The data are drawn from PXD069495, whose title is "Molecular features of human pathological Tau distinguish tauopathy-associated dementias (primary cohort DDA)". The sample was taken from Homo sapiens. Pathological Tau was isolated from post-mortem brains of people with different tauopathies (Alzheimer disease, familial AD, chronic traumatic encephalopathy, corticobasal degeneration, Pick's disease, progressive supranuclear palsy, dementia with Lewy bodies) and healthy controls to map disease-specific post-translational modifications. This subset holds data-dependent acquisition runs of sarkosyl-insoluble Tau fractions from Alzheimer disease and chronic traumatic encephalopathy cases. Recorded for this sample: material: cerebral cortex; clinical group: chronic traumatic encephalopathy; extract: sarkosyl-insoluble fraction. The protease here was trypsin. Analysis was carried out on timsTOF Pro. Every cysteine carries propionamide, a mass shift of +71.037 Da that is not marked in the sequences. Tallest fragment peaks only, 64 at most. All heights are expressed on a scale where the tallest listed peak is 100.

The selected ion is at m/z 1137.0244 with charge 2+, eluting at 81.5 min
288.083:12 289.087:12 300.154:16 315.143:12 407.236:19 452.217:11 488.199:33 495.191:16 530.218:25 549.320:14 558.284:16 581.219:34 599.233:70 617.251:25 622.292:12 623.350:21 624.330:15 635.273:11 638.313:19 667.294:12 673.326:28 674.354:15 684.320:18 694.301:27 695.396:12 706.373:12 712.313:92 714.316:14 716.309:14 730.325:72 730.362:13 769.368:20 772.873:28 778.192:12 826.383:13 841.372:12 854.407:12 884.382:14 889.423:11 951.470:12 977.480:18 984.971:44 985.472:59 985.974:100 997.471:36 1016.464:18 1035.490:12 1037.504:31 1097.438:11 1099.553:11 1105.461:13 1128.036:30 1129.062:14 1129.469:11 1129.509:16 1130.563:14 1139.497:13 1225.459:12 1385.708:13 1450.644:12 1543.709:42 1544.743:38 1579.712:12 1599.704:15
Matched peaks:
- 769.368: y(6)
- 884.382: y(7) +D
- 997.471: y(8) +L
- 1543.709: y(13)
- 300.154: b(3) +ELG
- 530.218: b(5) +DD
- 617.251: b(6) +S
- 730.325: b(7) +L
- 1129.509: b(11)
- 599.233: b(6)-18
- 712.313: b(7)-18
- 1128.036: precursor-18^2
- 288.083: internal GDD
Matches:
- ELGDDSLPSSQFLDGM[Oxidation]NYLR, strong, 90%
Theoretical neutral mass: 2272.0318 Da | Precursor mass error: +1.1 ppm | Intensity explained: 32% | Backbone bonds with an ion: 8 of 19 | Precursor neutral mass: 2272.034 Da | Order not fixed by the main ion series: E1-G3, P8-Q11, G15-R20